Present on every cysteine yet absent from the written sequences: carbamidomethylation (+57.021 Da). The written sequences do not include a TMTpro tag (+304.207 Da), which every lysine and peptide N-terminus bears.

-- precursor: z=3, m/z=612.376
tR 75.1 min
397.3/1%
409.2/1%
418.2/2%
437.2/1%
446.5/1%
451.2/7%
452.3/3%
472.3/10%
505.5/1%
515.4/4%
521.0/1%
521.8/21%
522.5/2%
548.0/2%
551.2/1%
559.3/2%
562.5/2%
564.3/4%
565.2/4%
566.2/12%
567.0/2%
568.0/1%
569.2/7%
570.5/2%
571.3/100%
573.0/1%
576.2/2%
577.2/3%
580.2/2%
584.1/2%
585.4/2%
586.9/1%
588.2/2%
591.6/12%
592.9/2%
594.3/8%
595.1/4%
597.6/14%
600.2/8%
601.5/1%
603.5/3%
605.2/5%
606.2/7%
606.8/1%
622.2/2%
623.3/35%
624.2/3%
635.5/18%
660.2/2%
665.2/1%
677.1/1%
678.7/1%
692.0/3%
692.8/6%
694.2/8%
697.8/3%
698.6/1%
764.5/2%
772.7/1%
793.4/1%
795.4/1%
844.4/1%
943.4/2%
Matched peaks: 451.2 [y1]; 452.3 [y1 isotope]; 472.3 [b6^2+]; 521.8 [b7^2+]; 566.2 [y2]; 567.0 [y2 isotope]; 571.3 [b8^2+]; 594.3 [y9-H2O^2+]; 603.5 [y9^2+]; 623.3 [y3]; 624.2 [y3 isotope]; 635.5 [b10^2+]; 692.8 [b11^2+]; 694.2 [y4]
Proposed peptide: IPDTIVVVAGN[Deamidated]K
Match confidence: 98%
Other candidates: none in contention
Modified residues: deamidation on N11; Elemental formula: C71[13C]14H145N15[15N]4O24; Calculated mass: 1834.1061 Da; Share of listed intensity explained: 64%; Source protein: Myosin-binding protein C, cardiac-type (MYBPC3, Q14896); Position in protein: 655-666; Taxon: Homo sapiens; Measured neutral mass: 1834.106 Da

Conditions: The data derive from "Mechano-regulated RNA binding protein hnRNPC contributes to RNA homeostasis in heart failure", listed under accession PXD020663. Sample from Homo sapiens. Digestion protease: trypsin. Acquisition details: instrument Orbitrap Fusion Lumos, fragmentation CID. Fragment m/z values are accurate only to about 0.5.